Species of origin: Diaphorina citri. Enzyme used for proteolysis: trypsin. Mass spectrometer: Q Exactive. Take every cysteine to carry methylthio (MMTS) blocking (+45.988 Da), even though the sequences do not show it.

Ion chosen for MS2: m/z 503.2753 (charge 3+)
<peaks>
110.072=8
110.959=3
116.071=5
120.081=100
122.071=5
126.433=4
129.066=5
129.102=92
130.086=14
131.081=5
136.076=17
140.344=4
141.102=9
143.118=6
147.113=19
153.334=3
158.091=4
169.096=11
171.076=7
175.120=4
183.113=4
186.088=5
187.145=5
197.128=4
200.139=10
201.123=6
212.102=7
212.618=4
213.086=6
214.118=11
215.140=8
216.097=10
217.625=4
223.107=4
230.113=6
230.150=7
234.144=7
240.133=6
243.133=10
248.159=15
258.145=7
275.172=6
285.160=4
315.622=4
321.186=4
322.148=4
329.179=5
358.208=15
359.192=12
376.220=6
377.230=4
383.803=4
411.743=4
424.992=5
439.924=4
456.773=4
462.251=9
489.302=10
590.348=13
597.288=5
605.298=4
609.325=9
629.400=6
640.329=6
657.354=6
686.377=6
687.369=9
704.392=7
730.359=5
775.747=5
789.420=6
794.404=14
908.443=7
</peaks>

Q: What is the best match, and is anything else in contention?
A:
1. AKLETNFNTLQTK (99%)

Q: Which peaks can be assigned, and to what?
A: 116.071 -> y2-NH3++ | 120.081 -> Imm-F | 129.102 -> y1-H2O | 130.086 -> y1-NH3 | 147.113 -> y1 | 183.113 -> b2-NH3 | 200.139 -> b2 | 230.150 -> y2-H2O | 248.159 -> y2 | 329.179 -> b6++ | 358.208 -> y3-H2O | 359.192 -> y3-NH3 | 376.220 -> y3 | 489.302 -> y4 | 590.348 -> y5 | 640.329 -> b6-NH3 | 657.354 -> b6 | 686.377 -> y6-H2O | 687.369 -> y6-NH3 | 704.392 -> y6

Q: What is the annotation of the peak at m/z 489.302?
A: The m/z 489.302 peak is y4, meaning the last 4 residues (LQTK), charge 1+.